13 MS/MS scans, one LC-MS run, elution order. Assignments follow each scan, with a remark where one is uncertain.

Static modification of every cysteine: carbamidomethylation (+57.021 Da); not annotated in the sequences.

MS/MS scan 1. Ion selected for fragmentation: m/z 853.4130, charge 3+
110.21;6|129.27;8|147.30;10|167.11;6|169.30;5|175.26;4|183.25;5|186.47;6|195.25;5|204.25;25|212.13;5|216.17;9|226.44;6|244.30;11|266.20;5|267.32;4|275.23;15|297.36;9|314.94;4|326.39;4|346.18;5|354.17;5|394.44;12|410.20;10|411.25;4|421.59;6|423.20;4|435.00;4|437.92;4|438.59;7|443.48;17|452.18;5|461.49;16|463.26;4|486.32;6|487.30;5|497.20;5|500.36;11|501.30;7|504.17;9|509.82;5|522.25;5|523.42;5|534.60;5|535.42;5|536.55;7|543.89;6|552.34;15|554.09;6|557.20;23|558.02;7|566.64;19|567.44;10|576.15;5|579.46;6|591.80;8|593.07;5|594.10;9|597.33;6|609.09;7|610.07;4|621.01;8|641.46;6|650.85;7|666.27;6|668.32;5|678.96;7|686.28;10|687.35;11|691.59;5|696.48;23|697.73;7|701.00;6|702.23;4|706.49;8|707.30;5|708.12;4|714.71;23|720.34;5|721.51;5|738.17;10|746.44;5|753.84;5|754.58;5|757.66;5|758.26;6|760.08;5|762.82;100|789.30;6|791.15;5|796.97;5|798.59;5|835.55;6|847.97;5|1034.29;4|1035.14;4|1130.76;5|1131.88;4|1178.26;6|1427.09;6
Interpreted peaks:
- 110.21: H immonium
- 129.27: y1-H2O
- 147.30: y1
- 204.25: y2
- 216.17: a2
- 244.30: b2
- 275.23: y3
- 443.48: y5
- 461.49: b8++
- 500.36: y6
- 557.20: y7 or y12-H2O++
- 686.28: y8
- 696.48: b6
- 714.71: b13++
- 738.17: b21+++
- 762.82: y16++
- 1130.76: y12
- 1131.88: y12 iso1
Interpretation: NEGHEEKPLPPAQSQTQEGGPAAGK selected as M+1 [0.50] or NEGHEEKPLPPAQ[+0.9840]SQTQEGGPAAGK [0.20]
Neutral mass: 2557.217 Da (M+1 peak)

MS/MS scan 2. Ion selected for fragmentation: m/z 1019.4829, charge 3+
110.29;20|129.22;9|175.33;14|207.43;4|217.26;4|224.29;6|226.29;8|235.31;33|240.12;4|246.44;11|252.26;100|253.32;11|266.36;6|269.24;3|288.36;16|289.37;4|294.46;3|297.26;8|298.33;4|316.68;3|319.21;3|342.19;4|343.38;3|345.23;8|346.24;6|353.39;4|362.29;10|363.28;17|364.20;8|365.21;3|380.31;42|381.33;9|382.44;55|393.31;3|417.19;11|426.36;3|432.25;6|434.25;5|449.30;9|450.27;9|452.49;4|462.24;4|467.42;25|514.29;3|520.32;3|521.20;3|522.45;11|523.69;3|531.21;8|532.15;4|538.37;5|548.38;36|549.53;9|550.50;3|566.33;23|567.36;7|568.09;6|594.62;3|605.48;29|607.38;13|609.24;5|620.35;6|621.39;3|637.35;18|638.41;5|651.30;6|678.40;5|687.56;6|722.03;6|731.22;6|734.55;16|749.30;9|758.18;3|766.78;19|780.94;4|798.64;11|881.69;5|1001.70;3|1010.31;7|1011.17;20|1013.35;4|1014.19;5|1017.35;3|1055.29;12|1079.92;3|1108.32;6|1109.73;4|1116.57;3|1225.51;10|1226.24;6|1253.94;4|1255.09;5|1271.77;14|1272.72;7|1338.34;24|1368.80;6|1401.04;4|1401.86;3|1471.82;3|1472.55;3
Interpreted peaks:
- 110.29: H immonium
- 175.33: y1
- 217.26: a2
- 246.44: y2
- 382.44: b3
- 393.31: y3
- 449.30: y7++
- 522.45: y4
- 607.38: b5
- 731.22: b13++
- 798.64: y6
- 1055.29: y18++
- 1116.57: b10
- 1253.94: y10
- 1338.34: y23++
- 1368.80: y11
- 1472.55: y25++
Interpretation: LMHPQPEDPAKESVQ[+0.9840]DENLVFEEFAR [0.65] or LMHPQPEDPAKESVQDEN[+0.9840]LVFEEFAR [0.20]
Positional isomers that this scan does not fully resolve.
Neutral mass: 3055.427 Da

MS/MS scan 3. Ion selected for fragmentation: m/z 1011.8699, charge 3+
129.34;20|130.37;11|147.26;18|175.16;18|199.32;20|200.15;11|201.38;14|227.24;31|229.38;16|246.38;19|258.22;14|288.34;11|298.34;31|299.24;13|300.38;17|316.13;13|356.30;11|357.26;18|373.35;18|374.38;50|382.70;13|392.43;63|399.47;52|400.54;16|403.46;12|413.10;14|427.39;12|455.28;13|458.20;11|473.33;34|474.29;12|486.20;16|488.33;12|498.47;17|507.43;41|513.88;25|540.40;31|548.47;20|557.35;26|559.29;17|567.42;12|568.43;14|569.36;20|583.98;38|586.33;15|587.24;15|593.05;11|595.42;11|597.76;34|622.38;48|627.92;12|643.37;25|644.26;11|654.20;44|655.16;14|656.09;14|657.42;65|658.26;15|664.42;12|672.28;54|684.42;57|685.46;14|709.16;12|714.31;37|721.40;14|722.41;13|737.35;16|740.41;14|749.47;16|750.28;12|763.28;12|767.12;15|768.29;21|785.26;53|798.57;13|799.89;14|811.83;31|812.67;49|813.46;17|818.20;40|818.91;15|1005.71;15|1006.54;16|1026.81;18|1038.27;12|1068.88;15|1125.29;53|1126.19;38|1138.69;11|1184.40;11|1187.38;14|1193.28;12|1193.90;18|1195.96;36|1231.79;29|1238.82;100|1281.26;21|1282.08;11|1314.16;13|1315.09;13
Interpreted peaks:
- 147.26: y1
- 246.38: y2
- 356.30: y4-H2O
- 357.26: y4-NH3
- 374.38: y4
- 399.47: b3
- 400.54: b3 iso1
- 455.28: y5-H2O or y9++
- 473.33: y5
- 474.29: y5 iso1
- 498.47: b4
- 513.88: b10++
- 557.35: b11++
- 569.36: b5
- 593.05: b12++
- 643.37: y7
- 644.26: y7 iso1
- 657.42: b13++
- 684.42: b6
- 685.46: b6 iso1
- 714.31: b14++
- 749.47: b15++
- 798.57: b8
- 799.89: b16++
- 1195.96: b23++
- 1231.79: b24++
- 1281.26: b25++
Interpretation: RLEVADGGLDSAELATQLGVEHQ[+0.9840]AVVGAVK [0.60] or RLEVADGGLDSAELATQLGVEHQAVVGAVK selected as M+1 [0.20] or RLEVADGGLDSAELATQ[+0.9840]LGVEHQAVVGAVK [0.10]
Neutral mass: 3032.588 Da

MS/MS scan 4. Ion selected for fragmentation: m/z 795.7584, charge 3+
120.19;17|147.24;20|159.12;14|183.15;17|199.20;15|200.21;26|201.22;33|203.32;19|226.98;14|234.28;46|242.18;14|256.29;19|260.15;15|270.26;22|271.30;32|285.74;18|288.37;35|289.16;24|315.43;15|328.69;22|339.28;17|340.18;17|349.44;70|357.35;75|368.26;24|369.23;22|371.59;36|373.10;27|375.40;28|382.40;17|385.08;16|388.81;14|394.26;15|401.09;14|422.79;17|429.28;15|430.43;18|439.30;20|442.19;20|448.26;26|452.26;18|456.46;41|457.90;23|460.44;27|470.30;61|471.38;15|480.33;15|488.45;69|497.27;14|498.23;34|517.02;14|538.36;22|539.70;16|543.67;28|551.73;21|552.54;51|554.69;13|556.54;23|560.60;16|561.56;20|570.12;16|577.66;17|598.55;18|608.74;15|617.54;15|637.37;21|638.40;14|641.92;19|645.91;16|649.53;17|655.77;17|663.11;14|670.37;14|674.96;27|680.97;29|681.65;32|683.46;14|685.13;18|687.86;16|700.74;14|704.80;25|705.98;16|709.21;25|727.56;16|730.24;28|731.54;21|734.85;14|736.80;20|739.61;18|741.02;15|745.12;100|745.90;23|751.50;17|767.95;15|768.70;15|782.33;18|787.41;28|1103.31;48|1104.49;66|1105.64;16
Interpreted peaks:
- 147.24: y1
- 183.15: b2-NH3
- 200.21: b2
- 234.28: y2
- 271.30: b3
- 349.44: y3
- 448.26: y4
- 556.54: b6
- 617.54: y11++
- 745.12: y14++
- 768.70: b8
Interpretation: AQASVVVLEPGTIQTSVQEVN[+0.9840]SK [0.95]
Precursor mass error: +4.1 ppm
Cleavages seen: 10 of 22
Taxon: Mus musculus
Neutral mass: 2384.253 Da

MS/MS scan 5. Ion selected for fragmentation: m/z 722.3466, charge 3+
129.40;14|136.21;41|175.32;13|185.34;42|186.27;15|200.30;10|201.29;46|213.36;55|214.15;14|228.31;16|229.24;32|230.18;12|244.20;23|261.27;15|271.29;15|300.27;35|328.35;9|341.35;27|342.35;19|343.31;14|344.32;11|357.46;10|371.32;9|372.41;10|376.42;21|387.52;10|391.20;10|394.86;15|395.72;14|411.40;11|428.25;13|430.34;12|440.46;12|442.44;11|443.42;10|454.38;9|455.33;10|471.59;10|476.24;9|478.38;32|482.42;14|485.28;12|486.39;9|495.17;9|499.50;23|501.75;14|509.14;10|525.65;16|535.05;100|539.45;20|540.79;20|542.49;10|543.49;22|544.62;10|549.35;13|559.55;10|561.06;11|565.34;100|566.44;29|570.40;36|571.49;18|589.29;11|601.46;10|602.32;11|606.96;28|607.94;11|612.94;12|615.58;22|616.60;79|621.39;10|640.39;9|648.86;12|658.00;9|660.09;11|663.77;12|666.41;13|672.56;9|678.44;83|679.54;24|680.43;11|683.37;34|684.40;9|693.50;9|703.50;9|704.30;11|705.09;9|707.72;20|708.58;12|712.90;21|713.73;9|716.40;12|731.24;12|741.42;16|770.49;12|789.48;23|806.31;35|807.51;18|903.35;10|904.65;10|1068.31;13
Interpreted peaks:
- 175.32: y1
- 201.29: a2
- 229.24: b2
- 300.27: b3
- 391.20: y3
- 428.25: b4
- 478.38: y4
- 525.65: y10++
- 565.34: y5
- 566.44: y5 iso1
- 570.40: b6
- 571.49: b6 iso1
- 640.39: y12++
- 666.41: b7-NH3
- 678.44: y6
- 679.54: y6 iso1
- 683.37: b7
- 684.40: b7 iso1
- 741.42: y14++
- 770.49: b8
- 806.31: y7
- 807.51: y7 iso1
Interpretation: DLAQAALSDTESGVQLSSSER selected as M+1 [0.65] or DLAQAALSDTESGVQ[+0.9840]LSSSER [0.10]
A deamidated peptide is hard to tell from a heavier isotope of the unmodified one.
Neutral mass: 2164.018 Da (M+1 peak)

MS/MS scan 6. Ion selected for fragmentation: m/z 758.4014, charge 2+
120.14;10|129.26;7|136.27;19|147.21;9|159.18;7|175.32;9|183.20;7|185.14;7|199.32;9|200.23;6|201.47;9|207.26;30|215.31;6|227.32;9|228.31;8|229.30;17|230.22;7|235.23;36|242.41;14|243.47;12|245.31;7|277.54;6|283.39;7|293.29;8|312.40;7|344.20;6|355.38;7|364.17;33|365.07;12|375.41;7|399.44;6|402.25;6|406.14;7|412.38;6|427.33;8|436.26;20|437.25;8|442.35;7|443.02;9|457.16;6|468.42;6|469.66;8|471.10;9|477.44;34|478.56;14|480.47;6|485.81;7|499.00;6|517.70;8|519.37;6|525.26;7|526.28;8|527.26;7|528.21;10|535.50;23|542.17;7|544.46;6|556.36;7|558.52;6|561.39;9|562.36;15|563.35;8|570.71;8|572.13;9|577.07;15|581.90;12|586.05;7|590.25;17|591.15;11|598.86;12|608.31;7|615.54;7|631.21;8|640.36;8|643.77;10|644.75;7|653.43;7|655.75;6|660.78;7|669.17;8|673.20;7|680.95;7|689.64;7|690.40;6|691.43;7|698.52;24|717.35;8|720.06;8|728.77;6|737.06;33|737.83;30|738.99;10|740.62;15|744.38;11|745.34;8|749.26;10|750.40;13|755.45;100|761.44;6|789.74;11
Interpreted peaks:
- 120.14: F immonium
- 136.27: Y immonium
- 175.32: y1
- 207.26: a2
- 235.23: b2
- 364.17: b3
- 365.07: b3 iso1
- 436.26: y3
- 437.25: y3 iso1
- 477.44: b4
- 478.56: b4 iso1
- 535.50: y4
- 562.36: a5
- 577.07: y9++
- 590.25: b5
- 698.52: y5
- 755.45: y6
- 761.44: b6
Interpretation: AYELLK[+43.0058]GYVNFR [0.90]
Precursor mass error: +0.1 ppm
Cleavages seen: 9 of 11
Taxon: Mus musculus
Neutral mass: 1514.788 Da

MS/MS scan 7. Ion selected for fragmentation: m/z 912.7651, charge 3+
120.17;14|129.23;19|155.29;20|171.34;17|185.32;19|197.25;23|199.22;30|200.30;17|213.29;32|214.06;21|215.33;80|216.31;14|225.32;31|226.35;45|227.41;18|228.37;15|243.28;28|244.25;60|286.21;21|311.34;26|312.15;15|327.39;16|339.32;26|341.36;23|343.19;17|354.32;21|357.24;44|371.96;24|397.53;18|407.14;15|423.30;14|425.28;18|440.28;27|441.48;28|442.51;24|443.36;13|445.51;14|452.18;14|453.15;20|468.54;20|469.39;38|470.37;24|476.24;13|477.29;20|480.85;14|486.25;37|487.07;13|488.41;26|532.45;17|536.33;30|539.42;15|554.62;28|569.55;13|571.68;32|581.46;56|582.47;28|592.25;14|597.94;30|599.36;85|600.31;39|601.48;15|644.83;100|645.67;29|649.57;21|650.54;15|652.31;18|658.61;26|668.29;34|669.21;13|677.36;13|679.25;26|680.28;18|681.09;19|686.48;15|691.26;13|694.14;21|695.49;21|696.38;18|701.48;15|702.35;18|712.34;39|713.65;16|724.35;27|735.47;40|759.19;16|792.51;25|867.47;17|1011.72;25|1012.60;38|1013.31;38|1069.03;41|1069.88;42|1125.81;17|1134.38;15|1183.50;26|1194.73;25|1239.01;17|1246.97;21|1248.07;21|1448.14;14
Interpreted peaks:
- 120.17: F immonium
- 215.33: a2
- 243.28: b2
- 486.25: b4
- 487.07: b4 iso1
- 536.33: y4
- 597.94: y9++
- 599.36: b5
- 600.31: b5 iso1
- 712.34: b6
- 735.47: y11++
- 1012.60: y16++
- 1069.03: y17++
- 1125.81: y18++
- 1194.73: y9
- 1246.97: y20++
Interpretation: EIENLILNDPDFQHEDYNFLTR selected as M+1 [0.40] or EIENLILN[+0.9840]DPDFQHEDYNFLTR [0.20] or EIEN[+0.9840]LILNDPDFQHEDYNFLTR [0.15] or EIENLILNDPDFQ[+0.9840]HEDYNFLTR [0.05]
Neutral mass: 2735.273 Da (M+1 peak)

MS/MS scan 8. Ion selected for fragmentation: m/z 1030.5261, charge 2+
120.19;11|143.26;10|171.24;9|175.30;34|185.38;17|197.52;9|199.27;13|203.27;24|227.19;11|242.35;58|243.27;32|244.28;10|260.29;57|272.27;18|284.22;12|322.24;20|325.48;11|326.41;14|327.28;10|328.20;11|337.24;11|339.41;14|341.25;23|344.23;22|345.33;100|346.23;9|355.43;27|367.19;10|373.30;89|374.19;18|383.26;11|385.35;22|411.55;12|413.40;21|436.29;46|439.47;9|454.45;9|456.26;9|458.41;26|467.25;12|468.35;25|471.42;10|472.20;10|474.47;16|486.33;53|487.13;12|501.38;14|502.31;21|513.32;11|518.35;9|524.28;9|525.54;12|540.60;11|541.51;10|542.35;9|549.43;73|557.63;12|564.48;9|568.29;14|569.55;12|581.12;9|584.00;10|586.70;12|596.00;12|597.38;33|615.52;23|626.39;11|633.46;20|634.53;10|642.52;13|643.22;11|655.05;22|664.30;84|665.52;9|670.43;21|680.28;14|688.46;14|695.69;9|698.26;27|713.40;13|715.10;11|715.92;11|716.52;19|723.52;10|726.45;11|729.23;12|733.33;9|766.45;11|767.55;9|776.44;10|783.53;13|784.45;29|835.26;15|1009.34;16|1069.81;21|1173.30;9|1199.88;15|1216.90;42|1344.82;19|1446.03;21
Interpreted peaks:
- 120.19: F immonium
- 175.30: y1 or a2
- 203.27: b2
- 242.35: b3-H2O
- 260.29: b3
- 322.24: y2
- 345.33: a4
- 355.43: b4-H2O
- 373.30: b4
- 374.19: b4 iso1
- 436.29: y3
- 458.41: a5
- 468.35: b5-H2O
- 486.33: b5
- 549.43: y4
- 597.38: b6-H2O
- 615.52: b6
- 664.30: y5
- 688.46: a7
- 716.52: b7
- 723.52: y11++
- 1069.81: y8
- 1216.90: y9
- 1344.82: y10
- 1446.03: y11
Interpretation: TTGIIETQFSFK[+43.0058]DLNFR [0.90]
Precursor mass error: +0.1 ppm
Cleavages seen: 12 of 16
Neutral mass: 2059.038 Da

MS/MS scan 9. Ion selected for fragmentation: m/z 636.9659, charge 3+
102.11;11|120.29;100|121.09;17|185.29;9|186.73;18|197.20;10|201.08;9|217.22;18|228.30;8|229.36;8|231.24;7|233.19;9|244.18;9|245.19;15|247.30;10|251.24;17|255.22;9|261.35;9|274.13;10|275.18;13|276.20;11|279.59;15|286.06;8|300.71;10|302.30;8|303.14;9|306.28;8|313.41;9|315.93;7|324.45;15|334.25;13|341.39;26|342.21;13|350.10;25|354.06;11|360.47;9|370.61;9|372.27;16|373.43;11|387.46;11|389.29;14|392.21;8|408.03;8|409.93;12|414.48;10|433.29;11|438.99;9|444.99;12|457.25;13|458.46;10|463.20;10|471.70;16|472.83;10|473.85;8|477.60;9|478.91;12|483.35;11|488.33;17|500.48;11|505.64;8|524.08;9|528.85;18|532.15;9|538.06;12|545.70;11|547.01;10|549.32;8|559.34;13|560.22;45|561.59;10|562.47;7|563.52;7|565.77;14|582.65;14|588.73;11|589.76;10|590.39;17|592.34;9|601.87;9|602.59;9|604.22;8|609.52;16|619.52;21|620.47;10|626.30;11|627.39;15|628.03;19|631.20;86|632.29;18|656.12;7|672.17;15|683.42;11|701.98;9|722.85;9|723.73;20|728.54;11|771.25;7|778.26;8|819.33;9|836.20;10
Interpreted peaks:
- 120.29: F immonium
- 350.10: b3
- 463.20: b4
- 560.22: y5
- 626.30: b5
- 723.73: y13++ or b13-H2O++
- 771.25: y14-H2O++
- 778.26: y7
Interpretation: MFAIYDGFEGFAN[+0.9840]GQIK [0.70]
Neutral mass: 1907.876 Da

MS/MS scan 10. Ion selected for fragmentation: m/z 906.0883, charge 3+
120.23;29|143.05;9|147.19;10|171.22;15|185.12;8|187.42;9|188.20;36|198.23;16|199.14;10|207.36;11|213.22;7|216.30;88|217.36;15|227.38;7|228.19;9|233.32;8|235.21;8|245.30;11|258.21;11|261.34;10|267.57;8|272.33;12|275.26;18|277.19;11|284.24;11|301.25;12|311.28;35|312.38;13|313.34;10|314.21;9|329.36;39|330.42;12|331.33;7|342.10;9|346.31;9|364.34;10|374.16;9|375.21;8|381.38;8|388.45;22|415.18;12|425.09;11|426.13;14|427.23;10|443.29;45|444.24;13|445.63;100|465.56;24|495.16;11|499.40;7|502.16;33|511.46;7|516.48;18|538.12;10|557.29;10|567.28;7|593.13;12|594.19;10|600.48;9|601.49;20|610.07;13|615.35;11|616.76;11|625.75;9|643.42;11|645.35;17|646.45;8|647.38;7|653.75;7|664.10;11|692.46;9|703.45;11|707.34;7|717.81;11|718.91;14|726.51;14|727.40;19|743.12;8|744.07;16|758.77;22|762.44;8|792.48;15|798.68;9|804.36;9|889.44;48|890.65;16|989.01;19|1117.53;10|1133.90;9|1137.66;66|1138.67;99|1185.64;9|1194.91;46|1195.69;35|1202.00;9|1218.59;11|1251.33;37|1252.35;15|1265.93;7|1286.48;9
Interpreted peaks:
- 120.23: F immonium
- 147.19: y1
- 188.20: a2
- 198.23: b2-H2O
- 216.30: b2
- 275.26: y2
- 301.25: a3
- 311.28: b3-H2O
- 329.36: b3
- 388.45: y3
- 443.29: b4
- 444.24: b4 iso1
- 445.63: y7++
- 495.16: y8++
- 499.40: y4-NH3
- 516.48: y4
- 645.35: y5
- 646.45: y5 iso1
- 703.45: b6
- 792.48: y6
- 889.44: y7
- 1137.66: y18++
- 1194.91: y19++
- 1251.33: y20++
Interpretation: NTLNPYYNESFSFEVPFEQIQK with a sodium ion in place of a proton (+21.982 Da); the site is not settled [0.90]
Neutral mass: 2715.243 Da

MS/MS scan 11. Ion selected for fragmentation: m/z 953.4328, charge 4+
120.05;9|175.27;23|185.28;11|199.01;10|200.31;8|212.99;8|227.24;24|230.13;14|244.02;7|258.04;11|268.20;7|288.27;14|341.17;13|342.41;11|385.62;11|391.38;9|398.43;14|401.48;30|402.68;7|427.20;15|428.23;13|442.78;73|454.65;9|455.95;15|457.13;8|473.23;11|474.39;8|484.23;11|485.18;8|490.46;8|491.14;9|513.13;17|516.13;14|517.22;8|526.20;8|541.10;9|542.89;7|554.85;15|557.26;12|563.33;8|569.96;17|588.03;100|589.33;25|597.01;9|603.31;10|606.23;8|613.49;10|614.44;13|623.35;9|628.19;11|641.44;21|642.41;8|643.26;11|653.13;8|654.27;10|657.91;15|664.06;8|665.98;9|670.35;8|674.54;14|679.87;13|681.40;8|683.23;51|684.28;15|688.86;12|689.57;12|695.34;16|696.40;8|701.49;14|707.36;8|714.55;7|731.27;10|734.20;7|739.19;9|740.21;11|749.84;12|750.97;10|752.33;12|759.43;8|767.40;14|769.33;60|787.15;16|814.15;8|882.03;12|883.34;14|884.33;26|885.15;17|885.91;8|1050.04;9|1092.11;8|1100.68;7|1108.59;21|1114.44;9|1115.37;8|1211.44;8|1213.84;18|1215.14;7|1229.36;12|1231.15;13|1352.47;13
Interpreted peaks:
- 175.27: y1
- 212.99: b2
- 288.27: y2
- 401.48: y3
- 442.78: y7++
- 513.13: b5
- 623.35: b7-H2O
- 641.44: b7
- 642.41: b7 iso1
- 683.23: b13++
- 752.33: b8-NH3
- 769.33: b8
- 1108.59: b11
- 1352.47: y26++
Interpretation: DPDQGGAQIPEPCGTGDPGSAEASGTQ[+0.9840]DTEPSLWLLR [0.35]
Neutral mass: 3809.702 Da

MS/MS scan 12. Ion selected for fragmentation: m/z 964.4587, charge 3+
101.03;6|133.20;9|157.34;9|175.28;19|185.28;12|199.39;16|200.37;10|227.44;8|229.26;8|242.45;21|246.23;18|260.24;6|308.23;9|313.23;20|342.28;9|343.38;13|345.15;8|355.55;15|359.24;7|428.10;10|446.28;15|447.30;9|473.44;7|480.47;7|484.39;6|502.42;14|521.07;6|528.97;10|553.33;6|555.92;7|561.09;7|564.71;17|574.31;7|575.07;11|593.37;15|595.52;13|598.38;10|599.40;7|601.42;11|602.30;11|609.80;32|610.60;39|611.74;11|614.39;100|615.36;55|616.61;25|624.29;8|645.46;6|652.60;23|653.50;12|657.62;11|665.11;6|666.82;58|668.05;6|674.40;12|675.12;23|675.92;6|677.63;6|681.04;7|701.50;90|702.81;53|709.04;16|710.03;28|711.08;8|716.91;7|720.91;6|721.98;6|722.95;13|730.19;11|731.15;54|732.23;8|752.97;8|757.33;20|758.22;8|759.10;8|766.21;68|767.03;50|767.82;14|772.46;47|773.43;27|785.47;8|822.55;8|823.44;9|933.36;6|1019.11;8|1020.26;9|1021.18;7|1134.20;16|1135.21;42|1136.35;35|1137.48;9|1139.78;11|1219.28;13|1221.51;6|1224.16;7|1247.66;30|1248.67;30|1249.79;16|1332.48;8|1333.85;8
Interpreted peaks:
- 175.28: y1
- 246.23: y2
- 342.28: y3-NH3
- 359.24: y3
- 446.28: y4
- 574.31: b9++
- 593.37: b5
- 609.80: b10++
- 614.39: y6
- 681.04: y13++
- 701.50: y7
- 766.21: b13++
- 772.46: y8
- 773.43: y8 iso1
- 823.44: b7-NH3
- 1247.66: y12
- 1248.67: y12 iso1
Interpretation: LDNLHSCFCALQALIDSCASPASLAR selected as M+1 [0.35] or LDNLHSCFCALQ[+0.9840]ALIDSCASPASLAR [0.10] or LDN[+0.9840]LHSCFCALQALIDSCASPASLAR [0.05]
Neutral mass: 2890.354 Da (M+1 peak)

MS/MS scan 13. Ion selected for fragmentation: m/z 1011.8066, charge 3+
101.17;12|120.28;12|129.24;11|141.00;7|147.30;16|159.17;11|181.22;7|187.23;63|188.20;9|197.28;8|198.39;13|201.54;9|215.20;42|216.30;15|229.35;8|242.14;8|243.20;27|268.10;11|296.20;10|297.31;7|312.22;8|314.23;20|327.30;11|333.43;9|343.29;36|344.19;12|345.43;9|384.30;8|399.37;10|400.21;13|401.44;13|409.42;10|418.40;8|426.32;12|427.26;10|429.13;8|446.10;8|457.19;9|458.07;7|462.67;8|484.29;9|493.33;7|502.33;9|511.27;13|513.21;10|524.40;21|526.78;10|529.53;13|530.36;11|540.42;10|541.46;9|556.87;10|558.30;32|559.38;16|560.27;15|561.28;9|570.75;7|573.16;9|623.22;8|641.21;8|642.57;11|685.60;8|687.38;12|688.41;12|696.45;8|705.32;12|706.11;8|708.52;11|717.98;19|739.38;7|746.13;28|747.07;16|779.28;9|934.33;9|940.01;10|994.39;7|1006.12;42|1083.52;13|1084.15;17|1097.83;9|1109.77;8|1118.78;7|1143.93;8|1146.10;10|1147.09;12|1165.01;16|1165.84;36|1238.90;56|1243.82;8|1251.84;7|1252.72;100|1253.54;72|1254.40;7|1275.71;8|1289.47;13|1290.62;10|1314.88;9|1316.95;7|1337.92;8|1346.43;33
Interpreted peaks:
- 120.28: F immonium
- 129.24: y1-H2O
- 147.30: y1
- 187.23: a2
- 197.28: b2-H2O
- 215.20: b2
- 312.22: y5++
- 343.29: b3
- 409.42: y3
- 524.40: y4
- 558.30: b5
- 687.38: b6-H2O
- 717.98: y12++
- 1006.12: parent-H2O+++
- 1083.52: y19++
- 1165.01: y20++
- 1238.90: y21++
- 1289.47: y22++
- 1346.43: y23++
Interpretation: DVQNTFYDIVAEFGPM[+15.9949]EHTQ[+0.9840]AVDYVK [0.85]
Precursor mass error: +7.6 ppm
Cleavages seen: 11 of 25
Taxon: Mus musculus
Neutral mass: 3032.398 Da

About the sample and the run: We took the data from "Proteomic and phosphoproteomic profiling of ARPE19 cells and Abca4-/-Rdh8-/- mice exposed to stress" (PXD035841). Species listed for the study: Homo sapiens and Mus musculus. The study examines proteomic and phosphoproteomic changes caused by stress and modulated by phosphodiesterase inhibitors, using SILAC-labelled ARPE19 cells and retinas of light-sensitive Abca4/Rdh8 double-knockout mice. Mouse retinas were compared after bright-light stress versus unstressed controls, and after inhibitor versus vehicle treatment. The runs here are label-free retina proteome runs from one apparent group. Sample details: genotype: Abca4-/-Rdh8-/- double knockout; material: retina. The sample was digested using trypsin. The peptide ions were fragmented by HCD; the mass spectrometer was Orbitrap Fusion Lumos. Fragment m/z values are accurate only to about 0.5.